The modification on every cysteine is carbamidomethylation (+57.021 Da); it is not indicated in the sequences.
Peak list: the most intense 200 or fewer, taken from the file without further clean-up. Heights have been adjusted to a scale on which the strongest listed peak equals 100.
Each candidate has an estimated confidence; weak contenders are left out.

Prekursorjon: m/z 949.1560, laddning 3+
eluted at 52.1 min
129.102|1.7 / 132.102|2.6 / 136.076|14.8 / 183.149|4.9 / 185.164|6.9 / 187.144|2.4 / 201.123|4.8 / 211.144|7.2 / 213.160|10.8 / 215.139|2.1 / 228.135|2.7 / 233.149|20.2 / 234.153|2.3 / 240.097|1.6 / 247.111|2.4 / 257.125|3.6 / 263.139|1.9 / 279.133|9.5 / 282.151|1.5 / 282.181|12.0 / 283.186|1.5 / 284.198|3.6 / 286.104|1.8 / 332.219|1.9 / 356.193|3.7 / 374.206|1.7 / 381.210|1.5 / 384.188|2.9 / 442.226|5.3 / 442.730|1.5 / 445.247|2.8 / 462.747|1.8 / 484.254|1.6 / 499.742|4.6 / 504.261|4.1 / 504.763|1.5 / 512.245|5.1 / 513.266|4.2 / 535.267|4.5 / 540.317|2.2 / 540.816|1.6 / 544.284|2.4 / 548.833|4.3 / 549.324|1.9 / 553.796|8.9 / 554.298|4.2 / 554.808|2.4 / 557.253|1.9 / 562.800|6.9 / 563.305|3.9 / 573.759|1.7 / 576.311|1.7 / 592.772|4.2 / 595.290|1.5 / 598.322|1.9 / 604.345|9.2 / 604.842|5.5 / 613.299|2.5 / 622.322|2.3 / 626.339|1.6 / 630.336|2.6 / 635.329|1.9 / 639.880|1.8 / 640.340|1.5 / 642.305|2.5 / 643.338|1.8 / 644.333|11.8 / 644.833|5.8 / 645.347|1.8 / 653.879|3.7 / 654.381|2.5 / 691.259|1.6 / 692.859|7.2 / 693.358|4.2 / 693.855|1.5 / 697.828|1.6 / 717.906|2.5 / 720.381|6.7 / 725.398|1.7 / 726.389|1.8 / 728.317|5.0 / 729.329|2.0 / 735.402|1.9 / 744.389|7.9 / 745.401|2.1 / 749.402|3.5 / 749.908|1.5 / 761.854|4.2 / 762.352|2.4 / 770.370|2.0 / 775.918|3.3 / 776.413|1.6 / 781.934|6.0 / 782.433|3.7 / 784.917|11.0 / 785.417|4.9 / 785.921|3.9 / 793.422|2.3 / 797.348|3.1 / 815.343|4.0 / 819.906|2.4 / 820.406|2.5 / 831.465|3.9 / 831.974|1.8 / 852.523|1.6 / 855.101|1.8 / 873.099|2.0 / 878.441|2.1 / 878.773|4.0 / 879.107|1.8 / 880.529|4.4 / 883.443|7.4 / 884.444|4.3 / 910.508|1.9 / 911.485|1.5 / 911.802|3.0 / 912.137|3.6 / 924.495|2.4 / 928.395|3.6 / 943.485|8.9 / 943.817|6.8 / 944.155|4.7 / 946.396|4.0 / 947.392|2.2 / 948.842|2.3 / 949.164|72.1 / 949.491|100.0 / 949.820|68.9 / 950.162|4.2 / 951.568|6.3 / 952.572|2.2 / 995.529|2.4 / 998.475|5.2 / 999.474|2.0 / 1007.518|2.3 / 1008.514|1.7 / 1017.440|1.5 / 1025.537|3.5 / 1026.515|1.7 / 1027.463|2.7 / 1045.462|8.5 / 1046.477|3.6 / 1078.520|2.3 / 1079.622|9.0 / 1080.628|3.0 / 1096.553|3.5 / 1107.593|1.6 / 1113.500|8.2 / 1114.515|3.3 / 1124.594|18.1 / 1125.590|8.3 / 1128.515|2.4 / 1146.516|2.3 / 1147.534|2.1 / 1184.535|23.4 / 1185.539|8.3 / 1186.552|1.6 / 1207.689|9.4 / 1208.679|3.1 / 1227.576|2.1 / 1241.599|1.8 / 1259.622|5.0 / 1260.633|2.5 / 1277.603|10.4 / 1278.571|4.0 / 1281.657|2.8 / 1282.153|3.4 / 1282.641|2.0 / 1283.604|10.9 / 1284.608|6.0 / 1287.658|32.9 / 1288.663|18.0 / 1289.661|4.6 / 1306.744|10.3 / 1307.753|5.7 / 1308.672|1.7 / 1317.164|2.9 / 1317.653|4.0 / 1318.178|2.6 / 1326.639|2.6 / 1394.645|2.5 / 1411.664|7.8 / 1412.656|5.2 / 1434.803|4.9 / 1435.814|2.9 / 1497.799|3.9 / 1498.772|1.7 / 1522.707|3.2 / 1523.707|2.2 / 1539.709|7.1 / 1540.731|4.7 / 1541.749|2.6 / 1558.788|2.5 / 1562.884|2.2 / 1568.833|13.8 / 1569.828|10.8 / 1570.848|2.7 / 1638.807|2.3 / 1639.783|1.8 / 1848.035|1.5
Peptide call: VLAPTRELAQQVQQVADDYGKCSRL
Match confidence: secure
Alternative assignments: none found
Modified residues: only the fixed ones; Theoretical neutral mass: 2844.4552 Da; Precursor error: -3.2 ppm; Backbone bonds with an ion: 16 of 24; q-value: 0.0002; From protein: Probable ATP-dependent RNA helicase DDX17 (DDX17, Q92841); Location: 249-273; Taxon: Homo sapiens; Precursor neutral mass: 2844.446 Da
Interpreted peaks:
y1: 132.102
imm(Y): 136.076
a2: 185.164
b2: 213.160
int(QV): 228.135
int(QQ): 257.125
int(LAP): 282.181
int(LAP)+i: 283.186
b3: 284.198
int(QQV): 356.193
y7²⁺: 442.226
y7²⁺+i: 442.730
int(PTRE): 484.254
y8²⁺: 499.742
y4: 535.267
b10²⁺: 540.317
b10²⁺+i: 540.816
y9²⁺: 557.253
y10²⁺: 592.772
b11²⁺: 604.345
b11²⁺+i: 604.842
y11²⁺: 642.305
y5-H2O: 645.347
b12²⁺: 653.879
b12²⁺+i: 654.381
y12-NH3²⁺: 697.828
b13²⁺: 717.906
y6: 720.381
y13-NH3²⁺: 761.854
y13-NH3²⁺+i: 762.352
y13²⁺: 770.370
b14²⁺: 781.934
b14²⁺+i: 782.433
y14²⁺: 819.906
y14²⁺+i: 820.406
b15²⁺: 831.465
b15²⁺+i: 831.974
y23³⁺: 878.441
y23³⁺+i: 878.773
y23³⁺+2i: 879.107
b8: 880.529
y7: 883.443
y7+i: 884.444
b17²⁺: 924.495
p-NH3³⁺: 943.485
p-NH3³⁺+i: 943.817
p-NH3³⁺+2i: 944.155
p³⁺: 949.164
p³⁺+i: 949.491
p³⁺+2i: 949.820
p³⁺+3i: 950.162
b9: 951.568
b9+i: 952.572
y8: 998.475
y8+i: 999.474
b10: 1079.622
b10+i: 1080.628
y9: 1113.500
y10: 1184.535
y10+i: 1185.539
y10+2i: 1186.552
b11: 1207.689
y22²⁺: 1281.657
y22²⁺+i: 1282.153
y11: 1283.604
y11+i: 1284.608
b12: 1306.744
b12+i: 1307.753
y23²⁺: 1317.164
y12-NH3: 1394.645
y12: 1411.664
y12+i: 1412.656
b13: 1434.803
b13+i: 1435.814
y13-NH3: 1522.707
y13-NH3+i: 1523.707
y13: 1539.709
b14: 1562.884
y14: 1638.807

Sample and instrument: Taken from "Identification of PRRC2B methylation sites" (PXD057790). The biological source of the sample is Homo sapiens. Conditions of this sample: strain: HEK 293T; extract: chymotrypsin digest. Proteolysis was carried out with chymotrypsin. Spectra were recorded on Q Exactive using HCD fragmentation.